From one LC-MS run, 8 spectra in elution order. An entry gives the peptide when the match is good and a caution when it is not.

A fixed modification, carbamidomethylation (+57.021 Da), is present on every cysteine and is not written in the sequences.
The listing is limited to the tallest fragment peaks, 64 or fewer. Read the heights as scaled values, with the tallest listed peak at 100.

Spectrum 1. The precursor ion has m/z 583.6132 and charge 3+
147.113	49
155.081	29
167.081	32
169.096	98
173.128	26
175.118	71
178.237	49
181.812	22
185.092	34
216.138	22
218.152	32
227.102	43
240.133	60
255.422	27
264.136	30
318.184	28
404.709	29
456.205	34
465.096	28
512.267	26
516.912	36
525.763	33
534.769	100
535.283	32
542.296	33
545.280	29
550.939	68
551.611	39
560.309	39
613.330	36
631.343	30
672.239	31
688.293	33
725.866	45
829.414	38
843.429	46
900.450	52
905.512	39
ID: unidentified

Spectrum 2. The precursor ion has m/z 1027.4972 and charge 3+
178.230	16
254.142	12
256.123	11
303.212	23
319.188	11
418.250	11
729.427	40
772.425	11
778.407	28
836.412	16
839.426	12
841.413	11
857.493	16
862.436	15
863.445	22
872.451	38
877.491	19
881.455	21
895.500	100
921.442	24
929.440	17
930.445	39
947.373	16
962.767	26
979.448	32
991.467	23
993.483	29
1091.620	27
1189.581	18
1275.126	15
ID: no peptide assigned

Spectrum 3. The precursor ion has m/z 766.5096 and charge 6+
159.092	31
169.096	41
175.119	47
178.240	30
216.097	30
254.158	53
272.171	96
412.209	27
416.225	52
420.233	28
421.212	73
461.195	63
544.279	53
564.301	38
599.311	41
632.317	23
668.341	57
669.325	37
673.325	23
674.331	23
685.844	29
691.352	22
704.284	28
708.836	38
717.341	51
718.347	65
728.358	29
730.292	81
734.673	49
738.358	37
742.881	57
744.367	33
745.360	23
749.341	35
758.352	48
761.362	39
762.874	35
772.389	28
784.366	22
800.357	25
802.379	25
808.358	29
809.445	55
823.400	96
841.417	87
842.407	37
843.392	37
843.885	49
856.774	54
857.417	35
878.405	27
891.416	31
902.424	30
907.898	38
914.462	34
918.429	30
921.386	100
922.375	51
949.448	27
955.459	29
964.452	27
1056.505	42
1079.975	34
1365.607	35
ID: unidentified

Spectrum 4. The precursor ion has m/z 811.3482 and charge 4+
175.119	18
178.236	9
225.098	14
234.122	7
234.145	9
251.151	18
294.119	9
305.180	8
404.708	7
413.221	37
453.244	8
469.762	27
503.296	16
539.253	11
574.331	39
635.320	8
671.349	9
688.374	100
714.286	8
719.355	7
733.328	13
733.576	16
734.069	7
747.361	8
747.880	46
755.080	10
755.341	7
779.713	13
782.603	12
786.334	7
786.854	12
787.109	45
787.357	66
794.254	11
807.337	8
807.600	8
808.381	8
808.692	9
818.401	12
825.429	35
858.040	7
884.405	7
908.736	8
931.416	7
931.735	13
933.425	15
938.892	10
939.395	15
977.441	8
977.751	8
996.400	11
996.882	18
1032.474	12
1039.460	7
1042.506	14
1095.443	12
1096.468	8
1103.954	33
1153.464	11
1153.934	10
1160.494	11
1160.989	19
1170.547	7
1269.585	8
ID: KS(+79.97)HSANDSEEFFREDDSGADLHNATNLR
Estimated confidence: 0.35
Not ruled out: KSHS(+79.97)ANDSEEFFREDDSGADLHNATNLR, 0.35; KSHSANDS(+79.97)EEFFREDDSGADLHNATNLR, 0.15
The peaks do not settle the modification site.
Peak identities (best match):
175.119,y1
404.708,y7-17^2+
413.221,y7^2+
469.762,y8^2+
503.296,y4
574.331,y5
671.349,y6-17
688.374,y6
786.854,precursor-98^4+
808.381,y21^3+
825.429,y7
938.892,b16-98^2+
939.395,b16-98^2+ M+1
1095.443,b19^2+
1103.954,b20-98^2+
1160.494,b21-98^2+
1160.989,b21-98^2+ M+1

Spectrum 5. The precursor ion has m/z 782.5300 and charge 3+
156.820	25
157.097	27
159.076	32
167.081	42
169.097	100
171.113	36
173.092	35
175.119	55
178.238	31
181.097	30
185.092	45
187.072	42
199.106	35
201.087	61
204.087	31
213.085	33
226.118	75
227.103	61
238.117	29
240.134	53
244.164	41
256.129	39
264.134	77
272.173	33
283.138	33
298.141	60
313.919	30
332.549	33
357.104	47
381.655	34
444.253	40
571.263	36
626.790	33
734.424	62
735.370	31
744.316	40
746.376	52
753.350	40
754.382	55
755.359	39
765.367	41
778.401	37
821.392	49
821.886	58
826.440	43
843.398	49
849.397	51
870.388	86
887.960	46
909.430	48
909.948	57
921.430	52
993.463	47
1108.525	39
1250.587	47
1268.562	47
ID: unassigned

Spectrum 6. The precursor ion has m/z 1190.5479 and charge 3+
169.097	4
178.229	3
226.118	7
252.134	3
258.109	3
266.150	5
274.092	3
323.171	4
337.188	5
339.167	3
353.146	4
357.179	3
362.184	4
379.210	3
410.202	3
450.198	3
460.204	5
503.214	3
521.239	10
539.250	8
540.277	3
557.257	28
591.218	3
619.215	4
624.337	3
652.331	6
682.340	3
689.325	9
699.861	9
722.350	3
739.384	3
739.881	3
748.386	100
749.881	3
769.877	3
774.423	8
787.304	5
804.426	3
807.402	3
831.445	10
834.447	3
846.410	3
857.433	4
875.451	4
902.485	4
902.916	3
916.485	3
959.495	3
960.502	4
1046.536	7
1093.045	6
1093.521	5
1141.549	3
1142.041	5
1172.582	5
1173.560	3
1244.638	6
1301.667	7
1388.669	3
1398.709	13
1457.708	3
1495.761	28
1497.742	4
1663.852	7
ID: EQVVT(+79.97)PPAASDIPADS(+79.97)PAPAPPGPTGSAGPPGPPGPR
Estimated confidence: 0.70
Not ruled out: EQVVT(+79.97)PPAAS(+79.97)DIPADSPAPAPPGPTGSAGPPGPPGPR, 0.10; EQVVTPPAAS(+79.97)DIPADS(+79.97)PAPAPPGPTGSAGPPGPPGPR, 0.10
The peaks do not settle the modification site.
Peak identities (best match):
169.097,internal-PA
226.118,internal-AGP
252.134,internal-PPG
258.109,b2
266.150,internal-PPA
323.171,internal-APPG
337.188,internal-PPAA
339.167,b3-18
357.179,b3
410.202,internal-PGPTG
539.250,internal-PPAASD
619.215,internal-PADS(+79.97)PA
699.861,y16^2+
739.384,y17-18^2+
739.881,y17-17^2+
748.386,y17^2+
774.423,y8
804.426,b8-98
831.445,y9
875.451,b9-98
902.485,y10
916.485,y21^2+
1046.536,y12
1244.638,y14
1301.667,y15
1398.709,y16
1495.761,y17
1663.852,y19

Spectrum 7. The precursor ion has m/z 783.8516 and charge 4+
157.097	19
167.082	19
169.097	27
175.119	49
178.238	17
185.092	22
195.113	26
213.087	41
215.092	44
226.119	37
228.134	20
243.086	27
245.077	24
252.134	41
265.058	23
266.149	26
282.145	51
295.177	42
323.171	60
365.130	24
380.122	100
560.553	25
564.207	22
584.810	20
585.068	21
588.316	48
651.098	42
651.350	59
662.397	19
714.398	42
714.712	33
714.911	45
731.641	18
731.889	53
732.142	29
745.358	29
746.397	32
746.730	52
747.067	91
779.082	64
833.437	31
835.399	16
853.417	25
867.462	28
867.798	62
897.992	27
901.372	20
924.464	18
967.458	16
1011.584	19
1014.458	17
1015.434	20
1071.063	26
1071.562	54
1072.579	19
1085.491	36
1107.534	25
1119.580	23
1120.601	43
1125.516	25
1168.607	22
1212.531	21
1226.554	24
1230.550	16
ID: QVVEYYASQGIS(+79.97)PGAPRPSTPAMTPSPS(+79.97)P
Estimated confidence: 0.45
Not ruled out: QVVEYYASQGISPGAPRPSTPAMT(+79.97)PSPS(+79.97)P, 0.15; QVVEYYASQGISPGAPRPST(+79.97)PAMTPSPS(+79.97)P, 0.15; QVVEYYASQGISPGAPRPS(+79.97)TPAMTPSPS(+79.97)P, 0.05
The peaks do not settle the modification site.
Peak identities (best match):
185.092,y2-98
228.134,b2
265.058,y2-18
282.145,y3-98
380.122,y3
564.207,y5
835.399,b7-18
853.417,b7
967.458,y10-98
1125.516,b10

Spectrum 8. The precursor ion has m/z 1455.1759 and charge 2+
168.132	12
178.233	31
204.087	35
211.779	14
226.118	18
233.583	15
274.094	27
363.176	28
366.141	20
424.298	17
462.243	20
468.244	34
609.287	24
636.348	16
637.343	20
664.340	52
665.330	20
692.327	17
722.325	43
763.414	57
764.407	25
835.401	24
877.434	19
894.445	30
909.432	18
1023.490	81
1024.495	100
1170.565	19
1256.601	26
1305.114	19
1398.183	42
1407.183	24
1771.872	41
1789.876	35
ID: TSLPQHVMEPPVGAAAAGTSGSS(+79.97)LDSFSK
Estimated confidence: 0.30
Not ruled out: TSLPQHVMEPPVGAAAAGTSGS(+79.97)SLDSFSK, 0.20; TSLPQHVMEPPVGAAAAGTS(+79.97)GSSLDSFSK, 0.05
The peaks do not settle the modification site.
Peak identities (best match):
363.176,internal-PQH
462.243,internal-PQHV
468.244,y4
636.348,a6
664.340,b6
722.325,internal-PQHVME
763.414,b7
894.445,b8
909.432,y9-98
1023.490,b9
1024.495,b9 M+1

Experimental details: The sample derives from Mus musculus. The sample: strain: C57; material: sensorimotor cortex homogenate; treatment: alpha-synuclein preformed fibrils; time: 3 months post-injection; extract: phosphopeptide enrichment (PolyMAC). Protein digestion was performed with trypsin. How were the spectra acquired? On Orbitrap Fusion Lumos, using HCD.